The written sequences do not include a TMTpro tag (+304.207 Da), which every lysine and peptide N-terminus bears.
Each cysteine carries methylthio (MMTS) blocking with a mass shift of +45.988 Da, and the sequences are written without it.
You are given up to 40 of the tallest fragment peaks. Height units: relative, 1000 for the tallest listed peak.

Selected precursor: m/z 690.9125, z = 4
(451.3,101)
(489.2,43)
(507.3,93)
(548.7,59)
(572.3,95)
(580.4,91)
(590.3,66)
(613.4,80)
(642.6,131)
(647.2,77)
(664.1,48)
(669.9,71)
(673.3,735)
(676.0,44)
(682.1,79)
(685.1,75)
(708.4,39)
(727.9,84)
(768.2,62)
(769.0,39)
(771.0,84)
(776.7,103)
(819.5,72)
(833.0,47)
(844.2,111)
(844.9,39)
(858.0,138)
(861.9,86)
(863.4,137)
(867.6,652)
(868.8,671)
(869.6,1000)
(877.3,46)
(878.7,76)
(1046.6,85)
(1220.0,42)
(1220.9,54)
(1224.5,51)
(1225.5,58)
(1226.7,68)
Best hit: ETKEEGKPLQQEK
Reliability: 99%
Chemical formula: C97[13C]28H210N22[15N]8O37
Calculated mass: 2759.6175 Da
Error: +1.2 ppm
Bonds covered: 7 of 12
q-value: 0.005
Species: Homo sapiens
Neutral mass: 2759.621 Da
Assignments:
451.3,y1
507.3,a2
572.3,b7+++
580.4,y2
613.4,b5++
708.4,y3
727.9,b11+++
776.7,y12+++
819.5,y4-NH3
833.0,y9++
858.0,b7++
1046.6,y6
1225.5,b5

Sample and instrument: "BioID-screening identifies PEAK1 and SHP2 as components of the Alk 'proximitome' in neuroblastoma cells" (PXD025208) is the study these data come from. The analysed material came from Homo sapiens. Recorded for this sample: strain: neuroblastoma cell line expressing inducible ALK-BirA*; material: cells; extract: streptavidin pull-down of biotinylated proteins. For digestion, trypsin was used. These are CID spectra acquired on Orbitrap Fusion Lumos. Fragment tolerance: 0.5 m/z.